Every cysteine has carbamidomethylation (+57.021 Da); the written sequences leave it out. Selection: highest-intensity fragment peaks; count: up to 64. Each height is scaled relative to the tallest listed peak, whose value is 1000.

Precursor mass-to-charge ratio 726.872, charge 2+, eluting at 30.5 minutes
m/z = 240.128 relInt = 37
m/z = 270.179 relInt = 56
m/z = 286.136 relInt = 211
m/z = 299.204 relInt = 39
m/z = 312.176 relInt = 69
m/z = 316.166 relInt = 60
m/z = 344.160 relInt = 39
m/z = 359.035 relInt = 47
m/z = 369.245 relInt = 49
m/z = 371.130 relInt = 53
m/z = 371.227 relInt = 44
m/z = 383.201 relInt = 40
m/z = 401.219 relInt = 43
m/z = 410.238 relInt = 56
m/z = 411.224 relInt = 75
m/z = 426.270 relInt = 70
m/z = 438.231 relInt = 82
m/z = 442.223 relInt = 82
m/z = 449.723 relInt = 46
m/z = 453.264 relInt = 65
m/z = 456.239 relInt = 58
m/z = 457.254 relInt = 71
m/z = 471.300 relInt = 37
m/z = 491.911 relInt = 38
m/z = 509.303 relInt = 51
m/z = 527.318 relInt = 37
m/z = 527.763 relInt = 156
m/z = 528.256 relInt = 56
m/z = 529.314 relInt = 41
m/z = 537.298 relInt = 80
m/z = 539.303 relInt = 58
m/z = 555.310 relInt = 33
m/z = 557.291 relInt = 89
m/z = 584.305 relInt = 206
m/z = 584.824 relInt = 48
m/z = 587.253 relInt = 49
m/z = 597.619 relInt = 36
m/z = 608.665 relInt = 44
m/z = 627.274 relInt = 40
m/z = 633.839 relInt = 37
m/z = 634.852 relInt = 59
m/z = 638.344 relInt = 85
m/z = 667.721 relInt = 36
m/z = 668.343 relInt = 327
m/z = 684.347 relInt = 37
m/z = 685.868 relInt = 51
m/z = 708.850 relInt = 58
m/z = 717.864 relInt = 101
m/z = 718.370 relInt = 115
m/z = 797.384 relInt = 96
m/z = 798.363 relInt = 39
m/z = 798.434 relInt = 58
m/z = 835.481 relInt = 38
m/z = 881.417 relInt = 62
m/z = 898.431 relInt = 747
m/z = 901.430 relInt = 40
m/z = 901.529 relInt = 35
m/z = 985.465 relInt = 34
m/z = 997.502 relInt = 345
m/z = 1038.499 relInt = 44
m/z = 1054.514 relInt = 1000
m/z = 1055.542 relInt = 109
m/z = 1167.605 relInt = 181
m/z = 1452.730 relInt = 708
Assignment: EGVIGVTEEQVHR (prob. 0.99)
PTMs: none | Monoisotopic mass: 1451.7369 Da | Explained intensity: 71% | Bonds covered: 9 of 12 | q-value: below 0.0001 | From protein: Sad1 and UNC84 domain containing 2 (SUN2, F6PTU3) | Position in protein: 626-638 | Observed mass: 1451.729 Da | Stretches of unproven order: E1-G2, Q10-V11, H12-R13
Ions assigned:
m/z = 240.128 relInt = 37 ion = unassigned
m/z = 270.179 relInt = 56 ion = int(GVI)
m/z = 286.136 relInt = 211 ion = b3
m/z = 299.204 relInt = 39 ion = unassigned
m/z = 312.176 relInt = 69 ion = y2
m/z = 316.166 relInt = 60 ion = unassigned
m/z = 344.160 relInt = 39 ion = unassigned
m/z = 359.035 relInt = 47 ion = unassigned
m/z = 369.245 relInt = 49 ion = int(VIGV)
m/z = 371.130 relInt = 53 ion = unassigned
m/z = 371.227 relInt = 44 ion = int(IGVT)
m/z = 383.201 relInt = 40 ion = unassigned
m/z = 401.219 relInt = 43 ion = unassigned
m/z = 410.238 relInt = 56 ion = unassigned
m/z = 411.224 relInt = 75 ion = unassigned
m/z = 426.270 relInt = 70 ion = unassigned
m/z = 438.231 relInt = 82 ion = b5-18
m/z = 442.223 relInt = 82 ion = unassigned
m/z = 449.723 relInt = 46 ion = y7^2+
m/z = 453.264 relInt = 65 ion = unassigned
m/z = 456.239 relInt = 58 ion = b5
m/z = 457.254 relInt = 71 ion = unassigned
m/z = 471.300 relInt = 37 ion = unassigned
m/z = 491.911 relInt = 38 ion = unassigned
m/z = 509.303 relInt = 51 ion = unassigned
m/z = 527.318 relInt = 37 ion = a6
m/z = 527.763 relInt = 156 ion = y9^2+
m/z = 528.256 relInt = 56 ion = unassigned
m/z = 529.314 relInt = 41 ion = unassigned
m/z = 537.298 relInt = 80 ion = b6-18
m/z = 539.303 relInt = 58 ion = y4
m/z = 555.310 relInt = 33 ion = b6
m/z = 557.291 relInt = 89 ion = unassigned
m/z = 584.305 relInt = 206 ion = y10^2+
m/z = 584.824 relInt = 48 ion = unassigned
m/z = 587.253 relInt = 49 ion = unassigned
m/z = 597.619 relInt = 36 ion = unassigned
m/z = 608.665 relInt = 44 ion = unassigned
m/z = 627.274 relInt = 40 ion = unassigned
m/z = 633.839 relInt = 37 ion = y11^2+
m/z = 634.852 relInt = 59 ion = unassigned
m/z = 638.344 relInt = 85 ion = b7-18
m/z = 667.721 relInt = 36 ion = unassigned
m/z = 668.343 relInt = 327 ion = y5
m/z = 684.347 relInt = 37 ion = unassigned
m/z = 685.868 relInt = 51 ion = unassigned
m/z = 708.850 relInt = 58 ion = unassigned
m/z = 717.864 relInt = 101 ion = prec-18^2+
m/z = 718.370 relInt = 115 ion = prec-18^2+ isotope
m/z = 797.384 relInt = 96 ion = y6
m/z = 798.363 relInt = 39 ion = unassigned
m/z = 798.434 relInt = 58 ion = unassigned
m/z = 835.481 relInt = 38 ion = unassigned
m/z = 881.417 relInt = 62 ion = unassigned
m/z = 898.431 relInt = 747 ion = y7
m/z = 901.430 relInt = 40 ion = unassigned
m/z = 901.529 relInt = 35 ion = unassigned
m/z = 985.465 relInt = 34 ion = unassigned
m/z = 997.502 relInt = 345 ion = y8
m/z = 1038.499 relInt = 44 ion = unassigned
m/z = 1054.514 relInt = 1000 ion = y9
m/z = 1055.542 relInt = 109 ion = unassigned
m/z = 1167.605 relInt = 181 ion = y10
m/z = 1452.730 relInt = 708 ion = prec

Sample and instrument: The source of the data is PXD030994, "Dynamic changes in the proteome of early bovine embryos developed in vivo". Sample species: Bos taurus. Recorded for this sample: strain: Holstein (donor dams); material: pooled embryos; setting: developed in vivo; time: blastocyst. The proteins underwent trypsin digestion. What were the spectra measured on? timsTOF Pro.